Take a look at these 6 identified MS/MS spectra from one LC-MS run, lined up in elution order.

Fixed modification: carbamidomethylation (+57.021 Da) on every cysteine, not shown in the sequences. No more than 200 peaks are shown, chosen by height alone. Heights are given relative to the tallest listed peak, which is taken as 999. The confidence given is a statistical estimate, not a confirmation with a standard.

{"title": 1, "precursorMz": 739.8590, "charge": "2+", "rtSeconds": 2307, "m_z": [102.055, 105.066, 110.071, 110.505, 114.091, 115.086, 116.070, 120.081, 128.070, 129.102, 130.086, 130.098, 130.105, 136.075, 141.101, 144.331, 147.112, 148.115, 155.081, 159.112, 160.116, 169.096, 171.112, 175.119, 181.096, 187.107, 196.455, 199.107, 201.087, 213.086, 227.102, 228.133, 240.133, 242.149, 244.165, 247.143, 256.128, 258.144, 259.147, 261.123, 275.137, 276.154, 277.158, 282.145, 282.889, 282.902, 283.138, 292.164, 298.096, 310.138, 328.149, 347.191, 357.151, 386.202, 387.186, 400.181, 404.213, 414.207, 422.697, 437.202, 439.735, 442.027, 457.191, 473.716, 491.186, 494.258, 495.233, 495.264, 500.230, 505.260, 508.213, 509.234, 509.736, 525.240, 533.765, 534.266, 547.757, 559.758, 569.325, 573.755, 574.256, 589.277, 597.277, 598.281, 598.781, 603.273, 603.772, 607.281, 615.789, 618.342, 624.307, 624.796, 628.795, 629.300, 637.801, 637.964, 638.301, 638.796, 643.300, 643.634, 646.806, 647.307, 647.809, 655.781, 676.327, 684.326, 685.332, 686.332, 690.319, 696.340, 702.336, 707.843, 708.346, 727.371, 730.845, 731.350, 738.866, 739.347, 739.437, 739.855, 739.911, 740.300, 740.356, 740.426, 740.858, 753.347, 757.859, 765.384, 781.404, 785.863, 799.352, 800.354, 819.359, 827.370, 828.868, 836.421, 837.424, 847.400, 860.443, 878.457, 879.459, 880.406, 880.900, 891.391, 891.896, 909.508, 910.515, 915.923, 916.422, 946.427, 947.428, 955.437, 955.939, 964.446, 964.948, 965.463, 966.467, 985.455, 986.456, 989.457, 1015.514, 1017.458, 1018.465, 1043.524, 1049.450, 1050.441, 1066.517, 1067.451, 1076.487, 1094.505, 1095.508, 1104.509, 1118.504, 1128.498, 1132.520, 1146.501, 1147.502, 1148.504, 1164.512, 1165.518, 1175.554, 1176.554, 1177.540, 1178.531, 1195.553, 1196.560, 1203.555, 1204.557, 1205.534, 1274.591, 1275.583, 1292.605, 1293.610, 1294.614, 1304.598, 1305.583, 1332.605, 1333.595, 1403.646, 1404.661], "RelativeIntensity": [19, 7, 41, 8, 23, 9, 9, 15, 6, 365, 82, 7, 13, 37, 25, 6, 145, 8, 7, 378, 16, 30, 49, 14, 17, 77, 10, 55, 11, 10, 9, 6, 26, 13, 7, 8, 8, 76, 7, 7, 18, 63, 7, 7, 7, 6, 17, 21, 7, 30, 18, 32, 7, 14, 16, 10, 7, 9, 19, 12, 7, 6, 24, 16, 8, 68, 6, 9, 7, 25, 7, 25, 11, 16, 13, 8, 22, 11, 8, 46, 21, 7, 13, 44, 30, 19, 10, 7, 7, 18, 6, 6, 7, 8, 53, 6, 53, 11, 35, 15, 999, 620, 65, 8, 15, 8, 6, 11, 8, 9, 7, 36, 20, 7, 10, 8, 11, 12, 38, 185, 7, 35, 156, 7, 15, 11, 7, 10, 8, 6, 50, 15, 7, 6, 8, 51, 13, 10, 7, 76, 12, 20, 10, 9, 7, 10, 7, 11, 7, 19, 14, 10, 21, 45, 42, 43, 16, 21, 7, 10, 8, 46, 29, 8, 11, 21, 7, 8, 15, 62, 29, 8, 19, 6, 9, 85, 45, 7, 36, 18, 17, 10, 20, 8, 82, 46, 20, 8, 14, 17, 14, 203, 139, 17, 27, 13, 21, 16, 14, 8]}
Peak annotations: 147.112: y1+, 276.154: y2+, 347.191: y3+, 494.258: y4+, 765.384: y6+, 836.421: y7+, 965.463: y8+, 1094.505: y9+, 547.757: y9++, 1195.553: y10+, 598.281: y10++, 1292.605: y11+, 646.806: y11++, 696.340: y12++, 187.107: b2+, 985.455: b9+, 1132.520: b10+, 1203.555: b11+, 1332.605: b12+, 129.102: y1-H2O+, 130.086: y1-NH3+, 258.144: y2-H2O+, 1076.487: y9-H2O+, 1177.540: y10-H2O+, 589.277: y10-H2O++, 1274.591: y11-H2O+, 637.801: y11-H2O++, 169.096: b2-H2O+, 159.112: a2+, 1304.598: a12+, 730.845: parent-H2O++, 739.855: parent++, 171.112: internal-PT-CO, 181.096: internal-PT-H2O, 199.107: internal-PT, 201.087: internal-EA, 310.138: internal-PTE-H2O, 328.149: internal-PTE, 457.191: internal-PTEE, 684.326: internal-PTEEAR, 102.055: imm. E, 120.081: imm. F, 130.105: y1-H2O+ 13C, 148.115: y1+ 13C, 160.116: a2+ 13C, 259.147: y2-H2O+ 13C, 277.158: y2+ 13C, 495.264: y4+ 13C, 598.781: y10++ 13C, 638.301: y11-H2O++ 13C, 647.307: y11++ 13C, 647.809: y11++ 13C2, 685.332: internal-PTEEAR 13C, 731.350: parent-H2O++ 13C, 740.356: parent++ 13C, 740.858: parent++ 13C2, 837.424: y7+ 13C, 966.467: y8+ 13C, 986.456: b9+ 13C, 1095.508: y9+ 13C, 1196.560: y10+ 13C, 1204.557: b11+ 13C, 1293.610: y11+ 13C, 1294.614: y11+ 13C2
Suggested sequence: SVPTEEARDFAEK
Conf.: 0.99
Probably mixed in: YKPANNQVECHPYLTQEK/3 at m/z 740.36, with 292.164: b2+, 404.213: y3+, 505.260: y4+, 618.342: y5+, 781.404: y6+, 878.457: y7+, 1015.514: y8+, 1403.646: y11+

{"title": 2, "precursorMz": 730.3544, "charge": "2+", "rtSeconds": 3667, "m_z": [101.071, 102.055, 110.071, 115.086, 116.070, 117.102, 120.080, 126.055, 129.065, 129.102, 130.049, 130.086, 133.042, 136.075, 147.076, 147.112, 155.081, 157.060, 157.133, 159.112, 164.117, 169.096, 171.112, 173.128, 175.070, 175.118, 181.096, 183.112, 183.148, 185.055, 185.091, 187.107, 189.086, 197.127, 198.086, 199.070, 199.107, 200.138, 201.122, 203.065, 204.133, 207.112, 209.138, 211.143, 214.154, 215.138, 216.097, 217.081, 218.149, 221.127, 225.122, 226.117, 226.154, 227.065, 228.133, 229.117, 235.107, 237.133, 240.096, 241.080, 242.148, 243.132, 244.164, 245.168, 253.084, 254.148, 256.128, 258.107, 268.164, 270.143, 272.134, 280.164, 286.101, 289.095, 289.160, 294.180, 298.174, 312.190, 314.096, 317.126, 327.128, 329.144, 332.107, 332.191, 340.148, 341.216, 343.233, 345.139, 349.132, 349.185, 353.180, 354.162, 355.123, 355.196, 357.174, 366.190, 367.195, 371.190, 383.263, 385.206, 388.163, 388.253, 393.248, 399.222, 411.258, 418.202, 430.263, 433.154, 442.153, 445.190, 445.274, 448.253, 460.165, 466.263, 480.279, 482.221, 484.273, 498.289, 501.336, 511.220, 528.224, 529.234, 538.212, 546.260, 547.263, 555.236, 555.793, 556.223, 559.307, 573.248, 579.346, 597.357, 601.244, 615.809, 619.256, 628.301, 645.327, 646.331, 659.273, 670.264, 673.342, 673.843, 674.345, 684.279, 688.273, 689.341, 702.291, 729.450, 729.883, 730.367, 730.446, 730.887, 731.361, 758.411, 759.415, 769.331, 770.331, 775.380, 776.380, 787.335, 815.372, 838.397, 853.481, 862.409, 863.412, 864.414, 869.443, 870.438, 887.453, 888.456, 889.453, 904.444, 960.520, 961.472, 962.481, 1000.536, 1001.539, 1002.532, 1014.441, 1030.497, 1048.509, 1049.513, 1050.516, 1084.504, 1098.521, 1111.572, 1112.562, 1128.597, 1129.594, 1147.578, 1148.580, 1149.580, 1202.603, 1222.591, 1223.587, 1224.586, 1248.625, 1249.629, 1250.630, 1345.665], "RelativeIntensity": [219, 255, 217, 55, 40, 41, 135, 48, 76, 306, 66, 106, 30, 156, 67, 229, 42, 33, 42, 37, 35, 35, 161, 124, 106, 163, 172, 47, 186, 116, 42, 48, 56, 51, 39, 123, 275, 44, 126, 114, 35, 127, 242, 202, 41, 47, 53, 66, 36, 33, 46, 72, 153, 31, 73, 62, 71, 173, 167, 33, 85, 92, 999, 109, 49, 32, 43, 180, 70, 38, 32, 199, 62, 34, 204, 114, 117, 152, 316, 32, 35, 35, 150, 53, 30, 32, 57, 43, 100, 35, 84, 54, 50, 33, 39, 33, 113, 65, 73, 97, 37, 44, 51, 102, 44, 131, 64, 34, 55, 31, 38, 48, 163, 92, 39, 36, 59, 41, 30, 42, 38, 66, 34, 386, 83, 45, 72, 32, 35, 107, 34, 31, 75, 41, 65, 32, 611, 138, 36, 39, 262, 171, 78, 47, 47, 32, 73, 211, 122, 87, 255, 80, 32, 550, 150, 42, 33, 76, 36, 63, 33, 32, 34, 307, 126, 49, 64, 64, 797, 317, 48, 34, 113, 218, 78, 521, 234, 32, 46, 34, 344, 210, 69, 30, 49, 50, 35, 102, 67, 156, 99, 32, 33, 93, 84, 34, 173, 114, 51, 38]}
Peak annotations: 175.118: y1+, 289.160: y2+, 418.202: y3+, 546.260: y4+, 645.327: y5+, 758.411: y6+, 887.453: y7+, 1000.536: y8+, 1128.597: y9+, 203.065: b2+, 332.107: b3+, 460.165: b4+, 573.248: b5+, 702.291: b6+, 815.372: b7+, 272.134: y2-NH3+, 529.234: y4-NH3+, 628.301: y5-NH3+, 869.443: y7-H2O+, 1111.572: y9-NH3+, 555.793: y9-H2O++, 185.055: b2-H2O+, 314.096: b3-H2O+, 442.153: b4-H2O+, 555.236: b5-H2O+, 556.223: b5-NH3+, 684.279: b6-H2O+, 175.070: a2+, 327.128: internal-SEQ-H2O, 341.216: internal-IVQ, 345.139: internal-SEQ, 353.180: internal-EQL-H2O, 357.174: internal-VQE, 371.190: internal-EQL, 484.273: internal-QLEI, 101.071: imm. Q, 102.055: imm. E, 547.263: y4+ 13C, 646.331: y5+ 13C, 759.415: y6+ 13C, 888.456: y7+ 13C, 889.453: y7+ 13C2, 1001.539: y8+ 13C, 1129.594: y9+ 13C
Suggested sequence: DSEQLEIVQENR
Conf.: 0.99
Probably mixed in: IPTVSVSSEESVPK/2 at m/z 729.89, with 147.112: y1+, 211.143: b2+, 244.164: y2+, 312.190: b3+, 343.233: y3+, 411.258: b4+, 430.263: y4+, 498.289: b5+, 559.307: y5+, 597.357: b6+, 775.380: y7+, 862.409: y8+, 961.472: y9+, 1048.509: y10+, 1147.578: y11+, 1248.625: y12+

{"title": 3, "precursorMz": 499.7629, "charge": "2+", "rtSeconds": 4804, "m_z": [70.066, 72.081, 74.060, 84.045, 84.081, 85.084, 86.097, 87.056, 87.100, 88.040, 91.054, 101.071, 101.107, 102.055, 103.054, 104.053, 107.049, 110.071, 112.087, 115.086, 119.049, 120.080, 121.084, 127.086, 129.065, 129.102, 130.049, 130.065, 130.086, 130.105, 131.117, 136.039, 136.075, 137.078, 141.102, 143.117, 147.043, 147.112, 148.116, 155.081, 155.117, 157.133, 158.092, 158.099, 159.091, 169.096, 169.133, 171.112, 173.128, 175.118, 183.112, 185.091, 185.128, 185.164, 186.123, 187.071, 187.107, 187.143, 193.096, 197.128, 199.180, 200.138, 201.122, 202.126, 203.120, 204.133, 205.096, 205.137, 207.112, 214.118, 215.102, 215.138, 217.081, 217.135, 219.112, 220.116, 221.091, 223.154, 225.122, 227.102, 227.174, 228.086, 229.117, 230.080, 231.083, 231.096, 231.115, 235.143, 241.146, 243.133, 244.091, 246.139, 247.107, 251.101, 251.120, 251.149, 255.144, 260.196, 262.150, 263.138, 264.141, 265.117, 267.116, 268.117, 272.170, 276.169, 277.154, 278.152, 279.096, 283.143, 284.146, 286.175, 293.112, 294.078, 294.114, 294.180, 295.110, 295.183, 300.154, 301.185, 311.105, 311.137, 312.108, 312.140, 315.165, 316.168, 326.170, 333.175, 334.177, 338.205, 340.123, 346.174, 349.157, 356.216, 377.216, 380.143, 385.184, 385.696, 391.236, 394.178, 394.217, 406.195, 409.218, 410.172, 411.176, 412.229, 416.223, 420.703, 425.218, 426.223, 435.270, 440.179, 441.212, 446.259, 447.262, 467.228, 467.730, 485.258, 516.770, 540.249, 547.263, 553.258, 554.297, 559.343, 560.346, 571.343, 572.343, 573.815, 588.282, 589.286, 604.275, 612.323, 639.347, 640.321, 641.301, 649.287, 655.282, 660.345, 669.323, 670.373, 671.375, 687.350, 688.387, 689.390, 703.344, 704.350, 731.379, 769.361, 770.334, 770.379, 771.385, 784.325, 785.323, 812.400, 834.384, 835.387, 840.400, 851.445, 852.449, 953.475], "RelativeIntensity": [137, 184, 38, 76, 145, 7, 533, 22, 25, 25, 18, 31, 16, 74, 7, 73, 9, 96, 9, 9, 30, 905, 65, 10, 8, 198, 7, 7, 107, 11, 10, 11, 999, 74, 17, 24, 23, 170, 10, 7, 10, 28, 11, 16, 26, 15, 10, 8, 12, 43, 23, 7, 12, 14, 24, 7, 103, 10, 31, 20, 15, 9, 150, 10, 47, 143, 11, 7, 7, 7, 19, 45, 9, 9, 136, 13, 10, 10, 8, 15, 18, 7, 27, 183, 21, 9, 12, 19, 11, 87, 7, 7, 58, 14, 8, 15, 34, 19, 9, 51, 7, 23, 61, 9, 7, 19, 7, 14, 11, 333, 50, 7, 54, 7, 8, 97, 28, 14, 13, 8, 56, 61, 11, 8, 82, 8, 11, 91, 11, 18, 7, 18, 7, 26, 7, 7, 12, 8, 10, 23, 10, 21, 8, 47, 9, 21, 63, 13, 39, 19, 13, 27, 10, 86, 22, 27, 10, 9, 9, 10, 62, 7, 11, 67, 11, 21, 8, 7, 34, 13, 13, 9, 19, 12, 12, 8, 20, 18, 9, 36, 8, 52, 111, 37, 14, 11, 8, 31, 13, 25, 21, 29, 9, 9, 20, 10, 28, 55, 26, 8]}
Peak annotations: 147.112: y1+, 204.133: y2+, 333.175: y3+, 446.259: y4+, 559.343: y5+, 688.387: y6+, 851.445: y7+, 311.137: b2+, 440.179: b3+, 553.258: b4+, 129.102: y1-H2O+, 130.086: y1-NH3+, 186.123: y2-H2O+, 187.107: y2-NH3+, 315.165: y3-H2O+, 670.373: y6-H2O+, 283.143: a2+, 187.071: internal-EG, 199.180: internal-IL-CO, 215.138: internal-EI-CO, 225.122: internal-EI-H2O, 227.174: internal-IL, 243.133: internal-EI, 265.117: internal-YE-CO, 293.112: internal-YE, 300.154: internal-LEG, 338.205: internal-EIL-H2O, 356.216: internal-EIL, 406.195: internal-YEI, 485.258: internal-EILE, 84.045: imm. E-H2O, 84.081: imm. K-NH3, 86.097: imm. L/I, 101.107: imm. K, 102.055: imm. E, 120.080: imm. F, 136.075: imm. Y, 85.084: imm. K-NH3 13C, 87.100: imm. L/I 13C, 121.084: imm. F 13C, 137.078: imm. Y 13C, 148.116: y1+ 13C, 205.137: y2+ 13C, 284.146: a2+ 13C, 294.114: internal-YE 13C, 312.140: b2+ 13C, 316.168: y3-H2O+ 13C, 334.177: y3+ 13C, 447.262: y4+ 13C, 560.346: y5+ 13C, 671.375: y6-H2O+ 13C, 689.390: y6+ 13C, 852.449: y7+ 13C
Suggested sequence: FYEILEGK
Conf.: 0.99
Probably mixed in: YM[Oxidation]VYMFK/2 at m/z 499.23, with 294.180: y2+, 311.105: b2+, 410.172: b3+, 425.218: y3+, 588.282: y4+, 687.350: y5+, 834.384: y6+

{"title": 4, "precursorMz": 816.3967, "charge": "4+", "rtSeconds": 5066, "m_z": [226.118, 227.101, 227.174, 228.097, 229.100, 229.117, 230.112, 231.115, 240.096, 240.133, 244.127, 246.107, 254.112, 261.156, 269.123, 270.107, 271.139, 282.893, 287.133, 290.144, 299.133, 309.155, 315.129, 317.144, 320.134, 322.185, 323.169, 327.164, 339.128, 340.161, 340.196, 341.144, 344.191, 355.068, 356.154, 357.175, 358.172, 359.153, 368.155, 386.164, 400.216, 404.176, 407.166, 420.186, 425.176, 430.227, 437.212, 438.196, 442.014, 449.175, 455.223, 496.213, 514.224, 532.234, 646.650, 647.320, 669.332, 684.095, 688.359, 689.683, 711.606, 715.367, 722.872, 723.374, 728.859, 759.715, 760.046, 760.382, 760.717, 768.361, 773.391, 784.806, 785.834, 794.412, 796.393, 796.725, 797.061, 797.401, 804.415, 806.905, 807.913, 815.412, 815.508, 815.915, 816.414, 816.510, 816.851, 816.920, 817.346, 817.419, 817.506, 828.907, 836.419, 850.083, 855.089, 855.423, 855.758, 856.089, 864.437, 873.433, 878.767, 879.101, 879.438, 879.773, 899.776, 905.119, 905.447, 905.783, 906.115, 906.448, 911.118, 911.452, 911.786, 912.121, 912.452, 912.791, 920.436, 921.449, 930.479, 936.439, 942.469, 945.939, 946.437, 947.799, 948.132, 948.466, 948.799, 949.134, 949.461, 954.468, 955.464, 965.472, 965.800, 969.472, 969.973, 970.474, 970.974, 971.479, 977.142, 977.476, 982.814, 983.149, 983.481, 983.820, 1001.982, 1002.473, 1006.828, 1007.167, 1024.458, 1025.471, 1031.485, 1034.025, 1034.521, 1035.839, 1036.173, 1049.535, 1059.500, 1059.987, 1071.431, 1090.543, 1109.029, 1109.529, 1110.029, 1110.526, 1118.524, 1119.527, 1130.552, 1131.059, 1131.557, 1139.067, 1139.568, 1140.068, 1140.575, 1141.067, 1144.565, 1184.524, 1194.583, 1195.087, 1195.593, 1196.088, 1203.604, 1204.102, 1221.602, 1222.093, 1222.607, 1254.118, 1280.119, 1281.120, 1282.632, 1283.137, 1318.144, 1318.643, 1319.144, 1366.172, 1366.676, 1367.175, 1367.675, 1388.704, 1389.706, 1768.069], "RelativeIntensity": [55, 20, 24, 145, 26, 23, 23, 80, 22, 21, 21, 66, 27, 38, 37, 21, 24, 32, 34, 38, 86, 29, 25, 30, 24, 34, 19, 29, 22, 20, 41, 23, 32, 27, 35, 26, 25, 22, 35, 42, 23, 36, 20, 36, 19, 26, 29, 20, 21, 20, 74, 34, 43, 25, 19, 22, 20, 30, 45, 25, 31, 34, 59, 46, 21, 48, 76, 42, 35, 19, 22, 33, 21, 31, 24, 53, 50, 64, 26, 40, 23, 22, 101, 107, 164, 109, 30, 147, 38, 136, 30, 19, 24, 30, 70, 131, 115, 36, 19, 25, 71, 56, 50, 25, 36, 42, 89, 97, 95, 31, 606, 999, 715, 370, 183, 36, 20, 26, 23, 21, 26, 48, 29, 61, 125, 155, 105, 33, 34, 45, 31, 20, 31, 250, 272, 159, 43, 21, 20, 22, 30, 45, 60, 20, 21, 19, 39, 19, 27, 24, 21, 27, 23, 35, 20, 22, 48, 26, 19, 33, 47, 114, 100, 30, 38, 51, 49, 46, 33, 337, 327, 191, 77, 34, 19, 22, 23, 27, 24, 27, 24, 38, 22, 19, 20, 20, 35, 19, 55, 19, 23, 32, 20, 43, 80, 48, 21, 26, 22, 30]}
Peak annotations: 290.144: y2+, 969.472: y17++, 646.650: y17+++, 1090.543: y19++, 1139.067: y20++, 759.715: y20+++, 855.089: y23+++, 878.767: y24+++, 1366.172: y25++, 911.118: y25+++, 982.814: y27+++, 246.107: b3+, 317.144: b4+, 404.176: b5+, 532.234: b6+, 773.391: y14-H2O++, 1130.552: y20-NH3++, 1194.583: y21-NH3++, 228.097: b3-H2O+, 299.133: b4-H2O+, 386.164: b5-H2O+, 514.224: b6-H2O+, 226.118: internal-QP, 230.112: internal-TQ, 269.123: internal-ASQ-H2O, 287.133: internal-ASQ, 309.155: internal-TQP-H2O, 327.164: internal-TQP, 340.161: internal-QPN, 340.196: internal-PNK, 358.172: internal-AGTQ, 455.223: internal-PAGTQ, 229.100: b3-H2O+ 13C, 760.046: y20+++ 13C, 760.382: y20+++ 13C2, 760.717: y20+++ 13C3, 855.423: y23+++ 13C, 855.758: y23+++ 13C2, 856.089: y23+++ 13C3, 879.101: y24+++ 13C, 879.438: y24+++ 13C2, 879.773: y24+++ 13C3, 911.452: y25+++ 13C, 911.786: y25+++ 13C2, 912.121: y25+++ 13C3, 969.973: y17++ 13C, 970.474: y17++ 13C2, 970.974: y17++ 13C3, 983.149: y27+++ 13C, 983.481: y27+++ 13C2, 983.820: y27+++ 13C3, 1131.059: y20-NH3++ 13C, 1131.557: y20-NH3++ 13C2, 1139.568: y20++ 13C, 1140.068: y20++ 13C2, 1140.575: y20++ 13C3, 1195.087: y21-NH3++ 13C, 1195.593: y21-NH3++ 13C2, 1196.088: y21-NH3++ 13C3, 1366.676: y25++ 13C, 1367.175: y25++ 13C2, 1367.675: y25++ 13C3
Suggested sequence: ASSASQPAGTQPNKPNYNLNFSSVIGGREDR
Conf.: 0.90

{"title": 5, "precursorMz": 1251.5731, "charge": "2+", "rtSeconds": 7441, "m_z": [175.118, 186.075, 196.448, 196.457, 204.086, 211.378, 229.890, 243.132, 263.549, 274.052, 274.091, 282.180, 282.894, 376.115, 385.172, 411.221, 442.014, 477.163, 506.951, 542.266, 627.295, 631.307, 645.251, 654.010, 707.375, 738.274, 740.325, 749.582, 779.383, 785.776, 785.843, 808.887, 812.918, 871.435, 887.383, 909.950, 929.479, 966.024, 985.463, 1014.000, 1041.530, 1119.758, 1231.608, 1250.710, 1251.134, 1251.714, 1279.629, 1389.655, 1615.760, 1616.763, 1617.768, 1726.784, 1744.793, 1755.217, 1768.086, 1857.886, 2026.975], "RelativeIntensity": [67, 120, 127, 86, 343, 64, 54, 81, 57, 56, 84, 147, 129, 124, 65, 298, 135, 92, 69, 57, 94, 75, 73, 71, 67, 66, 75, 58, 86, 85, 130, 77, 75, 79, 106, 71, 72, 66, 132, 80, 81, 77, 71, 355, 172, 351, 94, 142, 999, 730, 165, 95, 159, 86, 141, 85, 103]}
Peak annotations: 707.375: y6+, 985.463: y8+, 1231.608: y10+, 1389.655: y12+, 1615.760: y14+, 1744.793: y15+, 1857.886: y16+, 376.115: b3+, 477.163: b4+, 645.251: b6+, 887.383: b8+, 1726.784: y15-H2O+, 740.325: b7-H2O+, 282.180: internal-PAL, 385.172: internal-DTPA, 411.221: internal-PALE, 631.307: internal-PEGTFV, 1616.763: y14+ 13C, 1617.768: y14+ 13C2
Suggested sequence: MEDTPALEPEGTFVDYQTTMVK
Conf.: 0.90

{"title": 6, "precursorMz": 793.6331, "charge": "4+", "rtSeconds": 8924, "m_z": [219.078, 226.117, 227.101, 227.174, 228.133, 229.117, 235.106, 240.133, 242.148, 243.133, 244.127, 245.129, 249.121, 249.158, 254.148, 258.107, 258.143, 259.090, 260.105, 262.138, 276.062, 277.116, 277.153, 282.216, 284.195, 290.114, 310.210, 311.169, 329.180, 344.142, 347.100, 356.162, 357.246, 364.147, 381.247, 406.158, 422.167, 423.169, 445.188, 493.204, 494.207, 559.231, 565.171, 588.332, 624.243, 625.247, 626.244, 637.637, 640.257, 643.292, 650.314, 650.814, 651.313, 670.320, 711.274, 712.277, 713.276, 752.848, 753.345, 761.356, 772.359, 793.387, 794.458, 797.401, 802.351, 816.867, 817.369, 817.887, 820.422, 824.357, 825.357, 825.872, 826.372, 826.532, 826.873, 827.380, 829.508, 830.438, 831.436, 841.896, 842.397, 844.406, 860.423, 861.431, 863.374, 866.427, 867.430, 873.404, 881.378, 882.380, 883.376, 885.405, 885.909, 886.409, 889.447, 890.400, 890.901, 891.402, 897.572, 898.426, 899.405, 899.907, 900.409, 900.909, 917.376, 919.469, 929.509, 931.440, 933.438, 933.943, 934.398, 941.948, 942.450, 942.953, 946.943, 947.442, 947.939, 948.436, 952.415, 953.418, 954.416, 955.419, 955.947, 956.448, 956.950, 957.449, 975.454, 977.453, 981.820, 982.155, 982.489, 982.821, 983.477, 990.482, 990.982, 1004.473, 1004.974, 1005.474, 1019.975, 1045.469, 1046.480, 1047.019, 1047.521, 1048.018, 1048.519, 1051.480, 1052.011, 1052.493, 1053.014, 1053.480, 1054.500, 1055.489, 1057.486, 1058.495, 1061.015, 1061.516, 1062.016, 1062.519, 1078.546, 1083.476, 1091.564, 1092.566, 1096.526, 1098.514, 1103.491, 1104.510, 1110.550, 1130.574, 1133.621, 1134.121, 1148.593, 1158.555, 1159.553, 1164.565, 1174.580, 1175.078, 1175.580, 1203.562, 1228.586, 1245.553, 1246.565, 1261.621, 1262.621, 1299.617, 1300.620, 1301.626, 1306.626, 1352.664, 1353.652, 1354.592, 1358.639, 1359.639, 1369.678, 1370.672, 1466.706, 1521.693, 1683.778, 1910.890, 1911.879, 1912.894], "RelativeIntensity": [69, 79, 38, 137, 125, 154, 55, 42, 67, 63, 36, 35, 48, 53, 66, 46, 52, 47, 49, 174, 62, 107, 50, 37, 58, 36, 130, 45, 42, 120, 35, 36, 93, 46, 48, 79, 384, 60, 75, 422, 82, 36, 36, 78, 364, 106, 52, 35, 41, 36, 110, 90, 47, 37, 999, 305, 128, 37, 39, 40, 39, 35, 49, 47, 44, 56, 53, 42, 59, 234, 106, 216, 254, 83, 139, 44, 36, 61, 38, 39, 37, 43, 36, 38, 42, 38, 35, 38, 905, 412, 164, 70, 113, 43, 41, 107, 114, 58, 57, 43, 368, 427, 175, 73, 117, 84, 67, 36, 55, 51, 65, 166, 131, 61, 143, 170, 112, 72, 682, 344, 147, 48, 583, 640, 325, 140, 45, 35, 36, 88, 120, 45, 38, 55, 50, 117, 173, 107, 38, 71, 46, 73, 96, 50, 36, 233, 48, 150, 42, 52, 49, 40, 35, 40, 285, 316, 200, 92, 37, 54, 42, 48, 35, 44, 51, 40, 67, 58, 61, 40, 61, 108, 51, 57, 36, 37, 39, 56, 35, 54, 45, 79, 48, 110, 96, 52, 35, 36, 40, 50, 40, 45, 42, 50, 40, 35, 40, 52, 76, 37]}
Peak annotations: 262.138: y2+, 422.167: y3+, 493.204: y4+, 624.243: y5+, 711.274: y6+, 824.357: y7+, 881.378: y8+, 952.415: y9+, 1051.480: y10+, 1164.565: y11+, 1261.621: y12+, 229.117: b2+, 344.142: b3+, 445.188: b4+, 559.231: b5+, 802.351: b7+, 917.376: b8+, 1045.469: b9+, 1158.555: b10+, 1521.693: b13+, 761.356: b13++, 825.872: b14++, 899.405: b15++, 1910.890: b16+, 955.947: b16++, 637.637: b16+++, 1004.473: b17++, 1061.015: b18++, 1110.550: b19++, 1174.580: b21++, 244.127: y2-H2O+, 863.374: y8-H2O+, 934.398: y9-H2O+, 816.867: b14-H2O++, 890.400: b15-H2O++, 946.943: b16-H2O++, 1052.011: b18-H2O++, 219.078: internal-SM, 228.133: internal-VAG, 235.106: internal-SF, 240.133: internal-GLS-H2O, 242.148: internal-AGL, 249.121: internal-FE-CO, 258.143: internal-GLS, 259.090: internal-EE, 276.062: internal-CD, 277.116: internal-FE, 284.195: internal-LVA, 290.114: internal-SMA, 310.210: internal-PLV, 329.180: internal-AGLS, 347.100: internal-ACD, 364.147: internal-SFE, 381.247: internal-PLVA, 406.158: internal-FEE, 423.169: y3+ 13C, 494.207: y4+ 13C, 625.247: y5+ 13C, 712.277: y6+ 13C, 713.276: y6+ 13C2, 817.369: b14-H2O++ 13C, 825.357: y7+ 13C, 826.372: b14++ 13C, 826.873: b14++ 13C2, 827.380: b14++ 13C3, 882.380: y8+ 13C, 883.376: y8+ 13C2, 890.901: b15-H2O++ 13C, 891.402: b15-H2O++ 13C2, 899.907: b15++ 13C, 900.409: b15++ 13C2, 900.909: b15++ 13C3, 947.442: b16-H2O++ 13C, 947.939: b16-H2O++ 13C2, 948.436: b16-H2O++ 13C3, 953.418: y9+ 13C, 954.416: y9+ 13C2, 955.419: y9+ 13C3, 956.448: b16++ 13C, 956.950: b16++ 13C2, 957.449: b16++ 13C3, 1004.974: b17++ 13C, 1005.474: b17++ 13C2, 1046.480: b9+ 13C, 1052.493: y10+ 13C, 1061.516: b18++ 13C, 1062.016: b18++ 13C2, 1062.519: b18++ 13C3, 1159.553: b10+ 13C, 1175.078: b21++ 13C, 1175.580: b21++ 13C2, 1262.621: y12+ 13C, 1911.879: b16+ 13C, 1912.894: b16+ 13C2
Suggested sequence: DLDTNKDDKLSFEEFLPLVAGLSMACDK
Conf.: 0.99

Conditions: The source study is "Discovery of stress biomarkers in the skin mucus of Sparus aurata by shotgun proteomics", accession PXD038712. The sample under study is from Sparus aurata. Sample conditions: material: skin mucus; treatment: hypoxia. The digest was prepared with trypsin. The experiment used Q Exactive as its mass spectrometer.